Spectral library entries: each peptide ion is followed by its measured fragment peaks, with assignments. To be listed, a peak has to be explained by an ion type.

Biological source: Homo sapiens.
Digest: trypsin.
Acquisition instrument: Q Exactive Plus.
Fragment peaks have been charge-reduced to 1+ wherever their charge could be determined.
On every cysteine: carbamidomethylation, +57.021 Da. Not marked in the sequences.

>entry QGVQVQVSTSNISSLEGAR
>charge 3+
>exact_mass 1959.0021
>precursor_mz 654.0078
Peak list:
101.0713 [6.0] "a1"
175.1190 [11.9] "y1"
268.1294 [3.7] "b3-NH3"
285.1558 [8.0] "b3"
303.1771 [9.9] "y3"
390.1621 [2.9] "int STSN"
396.1878 [9.0] "b4-NH3"
413.2145 [6.4] "b4"
432.2210 [12.5] "y4"
495.2560 [7.5] "b5-NH3"
512.2849 [7.3] "b5"
545.3066 [4.8] "y5"
623.3185 [4.9] "b6-NH3"
632.3362 [28.2] "y6"
640.3420 [17.1] "b6"
701.3541 [2.3] "y7-H2O"
719.3680 [100.0] "y7"
739.4109 [22.7] "b7"
808.4340 [11.4] "b8-H2O"
826.4425 [4.0] "b8"
832.4530 [18.0] "y8"
909.4869 [7.6] "b9-H2O"
946.5010 [12.8] "y9"
1016.5050 [3.5] "y10-NH3"
1033.5277 [12.0] "y10"
1110.5531 [4.7] "b11-H2O"
1128.5717 [5.4] "b11"
1134.5763 [6.0] "y11"
1221.6055 [6.4] "y12"
1241.6545 [6.6] "b12"
Certainty: 0.99

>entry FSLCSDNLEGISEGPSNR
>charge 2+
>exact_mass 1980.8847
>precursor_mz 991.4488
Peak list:
175.1183 [7.9] "y1"
330.1822 [8.7] "b3-H2O"
473.2444 [9.9] "y4"
530.2680 [39.6] "y5"
659.3096 [9.9] "y6"
746.3422 [100.0] "y7"
859.4232 [8.1] "y8"
916.4435 [83.3] "y9"
920.3679 [7.2] "b8-NH3"
937.3937 [5.0] "b8"
982.9322 [5.2] "precursor-NH3 2+"
1045.4895 [56.1] "y10"
1272.6057 [8.6] "y12"
1474.6595 [42.9] "y14"
1634.6974 [5.1] "y15"
1981.8767 [66.4] "precursor"
Certainty: 0.99

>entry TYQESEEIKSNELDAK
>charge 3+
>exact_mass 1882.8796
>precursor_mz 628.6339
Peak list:
101.0712 [9.6] "imm Q"
129.1024 [9.7] "y1-H2O"
136.0758 [13.2] "imm Y"
147.1127 [4.8] "y1"
217.0818 [2.3] "int ES"
218.1498 [18.6] "y2"
230.1135 [1.4] "int QE-CO"
237.1230 [100.0] "a2"
258.1078 [2.9] "int QE"
333.1763 [3.3] "y3"
346.1245 [1.5] "int ESE"
393.1749 [3.0] "b3"
446.2626 [1.8] "y4"
452.7399 [1.7] "y8 2+"
522.2203 [1.6] "b4"
540.5983 [2.3] "y14 3+"
638.3201 [3.3] "y11 2+"
689.3453 [1.8] "y6"
776.3780 [10.2] "y7"
801.3865 [20.5] "y14-H2O 2+"
904.4746 [7.2] "y8"
1017.5550 [9.0] "y9"
1362.6711 [24.1] "y12"
1491.7177 [41.0] "y13"
1601.7642 [12.2] "y14-H2O"
1602.7504 [74.9] "y14-NH3"
1619.7736 [78.2] "y14"
1782.8398 [10.3] "y15"
Certainty: 0.99

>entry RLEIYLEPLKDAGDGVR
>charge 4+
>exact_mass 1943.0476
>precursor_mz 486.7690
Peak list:
102.0553 [8.9] "imm E"
136.0757 [27.3] "imm Y"
175.1188 [3.2] "y1"
183.1491 [8.4] "int PL-CO"
211.1439 [4.2] "int PL"
215.1386 [3.2] "int LE-CO"
242.1851 [1.8] "int LK"
243.1337 [4.4] "int LE"
249.1596 [2.7] "int IY-CO"
277.1537 [2.0] "int IY"
331.2090 [12.6] "y3"
339.2375 [1.2] "int PLK"
399.2355 [11.5] "b3"
446.2385 [2.0] "y4"
484.3235 [2.8] "a4"
503.2576 [5.8] "y5"
512.3196 [31.8] "b4"
574.2952 [7.3] "y6"
647.3870 [5.9] "a5"
675.3827 [47.9] "b5"
689.3233 [17.7] "y7"
760.4708 [4.5] "a6"
788.4665 [21.8] "b6"
817.4161 [26.5] "y8"
889.5159 [1.1] "a7"
917.5090 [5.1] "b7"
930.4996 [11.8] "y9"
1009.5439 [1.9] "y10-H2O"
1027.5529 [100.0] "y10"
1138.5844 [33.6] "y11-H2O"
1156.5953 [9.4] "y11"
1269.6801 [11.5] "y12"
1432.7440 [4.3] "y13"
Certainty: 0.99

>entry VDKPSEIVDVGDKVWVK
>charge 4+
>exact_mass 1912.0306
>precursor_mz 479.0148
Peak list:
102.0553 [4.4] "imm E"
129.1023 [44.6] "y1-H2O"
130.0864 [9.3] "y1-NH3"
147.1127 [17.5] "y1"
159.0912 [3.1] "imm W"
187.1075 [13.3] "a2"
215.1026 [12.3] "b2"
244.1287 [11.5] "int DK"
246.1813 [4.5] "y2"
296.1240 [2.6] "int PSE-H2O"
314.1342 [6.9] "int PSE"
427.2193 [7.9] "int PSEI"
432.2611 [7.1] "y3"
523.2859 [42.5] "y9 2+"
531.3276 [5.0] "y4"
638.3118 [3.7] "b6-H2O"
641.3145 [6.7] "int PSEIVD"
656.3242 [2.5] "b6"
659.4248 [3.4] "y5"
741.4136 [3.3] "a7"
769.4091 [23.3] "b7"
774.4478 [5.0] "y6"
831.4712 [41.8] "y7"
930.5403 [62.5] "y8"
1045.5665 [12.6] "y9"
1144.6353 [54.3] "y10"
1257.7177 [15.0] "y11"
1386.7531 [3.6] "y12"
1473.7922 [9.2] "y13"
1552.8326 [11.4] "y14-H2O"
1570.8470 [100.0] "y14"
1681.9163 [4.1] "y15-NH3"
1698.9412 [22.1] "y15"
1795.9515 [12.1] "y16-H2O"
1813.9681 [55.8] "y16"
Certainty: 0.99